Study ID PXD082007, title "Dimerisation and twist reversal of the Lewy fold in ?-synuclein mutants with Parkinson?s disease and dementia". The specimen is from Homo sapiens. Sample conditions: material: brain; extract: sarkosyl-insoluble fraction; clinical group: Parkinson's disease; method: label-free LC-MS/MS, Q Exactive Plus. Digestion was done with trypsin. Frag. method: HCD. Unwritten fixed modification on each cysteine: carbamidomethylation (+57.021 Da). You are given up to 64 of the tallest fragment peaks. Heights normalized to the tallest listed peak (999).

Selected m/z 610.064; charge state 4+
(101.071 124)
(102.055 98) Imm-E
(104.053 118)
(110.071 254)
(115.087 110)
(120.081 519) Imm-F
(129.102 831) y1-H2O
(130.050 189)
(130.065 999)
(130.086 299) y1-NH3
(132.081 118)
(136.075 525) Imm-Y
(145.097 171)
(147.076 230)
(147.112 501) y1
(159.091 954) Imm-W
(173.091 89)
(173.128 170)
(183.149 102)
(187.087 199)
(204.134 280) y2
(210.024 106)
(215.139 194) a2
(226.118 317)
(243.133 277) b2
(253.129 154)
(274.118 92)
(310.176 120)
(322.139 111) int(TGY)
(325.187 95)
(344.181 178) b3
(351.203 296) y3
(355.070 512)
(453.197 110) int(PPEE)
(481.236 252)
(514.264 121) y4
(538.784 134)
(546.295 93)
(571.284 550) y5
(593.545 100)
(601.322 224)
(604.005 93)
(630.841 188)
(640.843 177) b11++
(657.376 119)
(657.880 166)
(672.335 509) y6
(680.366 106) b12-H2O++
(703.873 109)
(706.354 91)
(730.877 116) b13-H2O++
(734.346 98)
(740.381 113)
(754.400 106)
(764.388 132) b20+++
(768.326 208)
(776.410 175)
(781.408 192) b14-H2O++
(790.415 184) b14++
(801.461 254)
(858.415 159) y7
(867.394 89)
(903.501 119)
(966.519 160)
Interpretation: LETVKEKPPEEPTTWTGYFGK
How sure: 99%
Modifications: none | Formula: C113H169N25O35 | Matched intensity: 51% | Bonds covered: 10 of 20 | Protein match: WD repeat domain phosphoinositide-interacting protein 2 (WIPI2, Q9Y4P8) | Residues: 277-297 | Protein's organism: Homo sapiens | Residues the ladder does not order: L1-E2, V4-E11, P12-T14